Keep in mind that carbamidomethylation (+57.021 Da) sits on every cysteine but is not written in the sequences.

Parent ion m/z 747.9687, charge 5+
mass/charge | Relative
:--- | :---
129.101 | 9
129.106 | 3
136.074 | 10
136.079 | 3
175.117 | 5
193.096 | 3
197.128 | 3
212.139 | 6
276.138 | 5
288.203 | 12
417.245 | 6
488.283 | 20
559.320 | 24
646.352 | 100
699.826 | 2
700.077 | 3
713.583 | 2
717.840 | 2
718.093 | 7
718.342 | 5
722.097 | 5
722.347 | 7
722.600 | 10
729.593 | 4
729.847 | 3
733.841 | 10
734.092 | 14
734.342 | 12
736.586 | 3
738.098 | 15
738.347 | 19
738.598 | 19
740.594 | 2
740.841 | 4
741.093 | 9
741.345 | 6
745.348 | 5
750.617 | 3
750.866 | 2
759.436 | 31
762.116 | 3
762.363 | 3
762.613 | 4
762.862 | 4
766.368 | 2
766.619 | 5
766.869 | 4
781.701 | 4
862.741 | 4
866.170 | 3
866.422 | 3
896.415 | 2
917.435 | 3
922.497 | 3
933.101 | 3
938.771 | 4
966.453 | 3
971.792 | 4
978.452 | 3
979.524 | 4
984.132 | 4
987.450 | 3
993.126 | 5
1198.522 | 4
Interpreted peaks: 136.074 is Imm-Y, 175.117 is y1, 212.139 is b2-CH4SO, 276.138 is b2, 288.203 is y2, 417.245 is y3, 488.283 is y4, 559.320 is y5, 646.352 is y6, 722.347 is y31(5+), 759.436 is y7, 781.701 is b19(3+), 862.741 is b21(3+), 922.497 is y8, 938.771 is b24(3+), 979.524 is y9, 993.126 is b25(3+)
Leading candidate: KM(+15.99)KDTDSEEEIREAFRVFDKDGNGYISAAELR, very likely
PTMs: oxidation on M2 | Formula: C159H251N45O57S | Calculated monoisotopic mass: 3734.7846 Da | Error: +6.0 ppm | Share of listed intensity explained: 50% | Precursor neutral mass: 3734.807 Da | Residues whose order the peaks leave open: K3-D19, K20-D21, G22-N23

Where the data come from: organism=Homo sapiens. The digestion used trypsin. Precursor fragmentation: HCD.